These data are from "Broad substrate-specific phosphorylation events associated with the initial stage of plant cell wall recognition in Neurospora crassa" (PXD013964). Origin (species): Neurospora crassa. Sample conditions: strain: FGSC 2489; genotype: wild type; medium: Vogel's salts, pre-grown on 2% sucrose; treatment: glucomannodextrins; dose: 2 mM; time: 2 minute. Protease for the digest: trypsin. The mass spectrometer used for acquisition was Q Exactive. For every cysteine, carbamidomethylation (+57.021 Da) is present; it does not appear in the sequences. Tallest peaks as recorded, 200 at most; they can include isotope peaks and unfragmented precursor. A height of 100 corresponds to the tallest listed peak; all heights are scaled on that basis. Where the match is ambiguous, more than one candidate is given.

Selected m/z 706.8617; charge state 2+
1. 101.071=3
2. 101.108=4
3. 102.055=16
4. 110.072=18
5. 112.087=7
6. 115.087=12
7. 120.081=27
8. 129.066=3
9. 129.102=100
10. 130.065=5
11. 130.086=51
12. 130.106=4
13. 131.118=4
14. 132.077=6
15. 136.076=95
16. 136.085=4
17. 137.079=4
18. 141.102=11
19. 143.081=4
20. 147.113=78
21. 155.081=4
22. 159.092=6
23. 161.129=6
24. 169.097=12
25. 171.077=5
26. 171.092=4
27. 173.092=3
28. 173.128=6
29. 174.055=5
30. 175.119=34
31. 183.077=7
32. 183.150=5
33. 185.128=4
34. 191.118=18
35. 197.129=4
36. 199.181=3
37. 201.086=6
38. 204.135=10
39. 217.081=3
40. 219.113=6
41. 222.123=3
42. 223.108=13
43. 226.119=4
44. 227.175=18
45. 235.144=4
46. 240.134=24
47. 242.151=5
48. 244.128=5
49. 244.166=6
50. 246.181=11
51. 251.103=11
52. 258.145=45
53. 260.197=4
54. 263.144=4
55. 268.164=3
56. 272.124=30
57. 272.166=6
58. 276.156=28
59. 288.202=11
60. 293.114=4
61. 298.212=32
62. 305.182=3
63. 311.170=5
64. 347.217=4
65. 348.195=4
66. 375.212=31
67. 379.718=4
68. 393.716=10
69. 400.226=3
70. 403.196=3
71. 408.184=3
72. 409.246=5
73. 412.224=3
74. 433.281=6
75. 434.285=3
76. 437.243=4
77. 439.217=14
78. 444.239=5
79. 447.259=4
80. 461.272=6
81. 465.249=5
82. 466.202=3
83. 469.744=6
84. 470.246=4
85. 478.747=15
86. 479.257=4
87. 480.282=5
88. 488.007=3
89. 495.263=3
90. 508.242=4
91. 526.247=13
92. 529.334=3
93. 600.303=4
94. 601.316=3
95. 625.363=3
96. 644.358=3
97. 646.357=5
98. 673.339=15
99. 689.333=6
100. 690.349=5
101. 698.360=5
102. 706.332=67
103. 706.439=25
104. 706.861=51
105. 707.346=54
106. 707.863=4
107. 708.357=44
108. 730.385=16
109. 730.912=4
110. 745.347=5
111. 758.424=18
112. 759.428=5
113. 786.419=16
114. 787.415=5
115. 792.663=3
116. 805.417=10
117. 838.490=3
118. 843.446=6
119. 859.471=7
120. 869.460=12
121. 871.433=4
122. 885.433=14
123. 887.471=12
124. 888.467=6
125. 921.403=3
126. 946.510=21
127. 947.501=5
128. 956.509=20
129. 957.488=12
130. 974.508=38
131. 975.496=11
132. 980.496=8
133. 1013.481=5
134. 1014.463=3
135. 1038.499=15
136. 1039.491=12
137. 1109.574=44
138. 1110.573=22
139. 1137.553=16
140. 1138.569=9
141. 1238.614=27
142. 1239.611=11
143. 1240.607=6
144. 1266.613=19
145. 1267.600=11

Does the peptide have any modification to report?
No modification to report.

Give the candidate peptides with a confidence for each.
AFRPGSGLTSYEK 0.99

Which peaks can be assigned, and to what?
129.102 (y1-H2O), 136.076 (Imm-Y), 147.113 (y1), 706.861 (parent^2), 130.086 (y1-NH3), 258.145 (y2-H2O), 1109.574 (a11), 974.508 (b10), 375.212 (b3), 276.156 (y2), 120.081 (Imm-F), 1238.614 (a12), 1110.573 (a11 M+1), 946.510 (a10), 956.509 (b10-H2O), 1266.613 (b12), 191.118 (a2), 758.424 (a8), 786.419 (b8), 1137.553 (b11), 102.055 (Imm-E), 1038.499 (y10), 478.747 (b10-H2O^2), 673.339 (b7), 439.217 (y3), 223.108 (internal SY-CO), 526.247 (y4), 887.471 (b9), 869.460 (b9-H2O), 957.488 (b10-NH3), 251.103 (internal SY), 1239.611 (a12 M+1), 393.716 (b8^2), 859.471 (a9), 112.087 (Imm-R-NH3), 1240.607 (a12 M+2), 888.467 (b9 M+1), 219.113 (b2), 698.360 (parent-NH3^2), 444.239 (b9^2), 759.428 (a8 M+1), 347.217 (a3), 508.242 (y4-H2O), 293.114 (internal YE), 137.079 (Imm-Y M+1), 101.108 (Imm-K), 130.106 (y1-H2O M+1), 155.081 (internal PG)